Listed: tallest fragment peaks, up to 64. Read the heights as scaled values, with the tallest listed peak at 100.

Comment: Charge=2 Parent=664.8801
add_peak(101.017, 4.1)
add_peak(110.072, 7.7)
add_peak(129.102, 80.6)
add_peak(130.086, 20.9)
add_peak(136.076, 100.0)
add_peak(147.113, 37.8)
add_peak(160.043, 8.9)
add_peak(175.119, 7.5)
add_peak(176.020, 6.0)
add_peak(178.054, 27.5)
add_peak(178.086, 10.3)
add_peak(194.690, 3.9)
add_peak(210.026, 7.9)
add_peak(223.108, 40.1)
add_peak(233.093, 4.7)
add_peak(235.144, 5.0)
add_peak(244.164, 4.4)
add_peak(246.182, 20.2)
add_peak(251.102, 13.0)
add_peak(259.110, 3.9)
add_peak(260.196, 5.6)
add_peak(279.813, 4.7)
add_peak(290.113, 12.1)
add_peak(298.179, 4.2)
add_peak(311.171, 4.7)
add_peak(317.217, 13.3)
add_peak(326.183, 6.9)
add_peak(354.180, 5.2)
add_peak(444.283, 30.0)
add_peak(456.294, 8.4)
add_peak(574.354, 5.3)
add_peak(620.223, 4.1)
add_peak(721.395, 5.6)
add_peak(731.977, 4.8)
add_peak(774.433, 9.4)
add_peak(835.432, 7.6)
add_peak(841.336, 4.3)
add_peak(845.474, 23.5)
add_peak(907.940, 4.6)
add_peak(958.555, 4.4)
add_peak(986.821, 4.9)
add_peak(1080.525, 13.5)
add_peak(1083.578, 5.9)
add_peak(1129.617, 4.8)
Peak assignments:
| m/z | ion |
|---|---|
| 147.113 | y1 |
| 246.182 | y2 |
| 317.217 | y3 |
| 574.354 | y6 |
| 774.433 | y8 |
| 845.474 | y9 |
| 958.555 | y10 |
| 1129.617 | y12 |
| 1083.578 | b12 |
| 129.102 | y1-H2O |
| 130.086 | y1-NH3 |
| 354.180 | b4-NH3 |
Best candidate: KAGNIAAEGSIAVK - confident, 99%
Mods: none
Molecular formula: C57H101N17O19
Theoretical neutral mass: 1327.7460 Da
Explained intensity: 38%
Cleavages seen: 8 of 13
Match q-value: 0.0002
Measured neutral mass: 1327.746 Da

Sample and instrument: Peptides were generated by digestion with trypsin. Instrument used: Orbitrap Fusion. These are deconvoluted peaks, so an ion of higher charge, the precursor included, can appear at its 1+ m/z.